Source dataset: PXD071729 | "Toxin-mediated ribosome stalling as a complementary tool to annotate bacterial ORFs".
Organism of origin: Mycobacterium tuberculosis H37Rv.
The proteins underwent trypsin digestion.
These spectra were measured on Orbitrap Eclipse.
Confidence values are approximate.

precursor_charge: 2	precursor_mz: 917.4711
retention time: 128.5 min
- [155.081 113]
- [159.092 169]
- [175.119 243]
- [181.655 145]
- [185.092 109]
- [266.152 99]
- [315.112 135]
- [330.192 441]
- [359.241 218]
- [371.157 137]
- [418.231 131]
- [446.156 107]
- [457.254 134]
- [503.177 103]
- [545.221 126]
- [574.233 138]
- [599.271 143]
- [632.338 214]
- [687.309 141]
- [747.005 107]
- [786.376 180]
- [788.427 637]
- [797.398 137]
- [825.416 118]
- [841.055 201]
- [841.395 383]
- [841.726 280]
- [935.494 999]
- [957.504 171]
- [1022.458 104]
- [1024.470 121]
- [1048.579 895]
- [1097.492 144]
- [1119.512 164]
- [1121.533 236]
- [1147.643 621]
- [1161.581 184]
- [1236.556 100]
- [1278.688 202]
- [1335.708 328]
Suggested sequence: IAGPC(+57.02)GMVIFGVTGDLAR
ID confidence: almost certain, 99%
Alternatives: none in contention
Modifications: carbamidomethylation on C5
Elemental formula: C80H132N22O23S2
Calculated mass: 1832.9277 Da
Matched intensity: 53%
Bonds covered: 10 of 17
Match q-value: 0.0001
Taxon: Mycobacterium tuberculosis
Labelled peaks:
ion	m/z
y1+	175.119
y3+	359.241
y6+	632.338
y8+	788.427
y9+	935.494
y10+	1048.579
y11+	1147.643
y12+	1278.688
y13+	1335.708
y16++	825.416
int(GP)	155.081
int(GPC(+57.02))	315.112
int(PC(+57.02)GM)	446.156
int(PC(+57.02)GMV)	545.221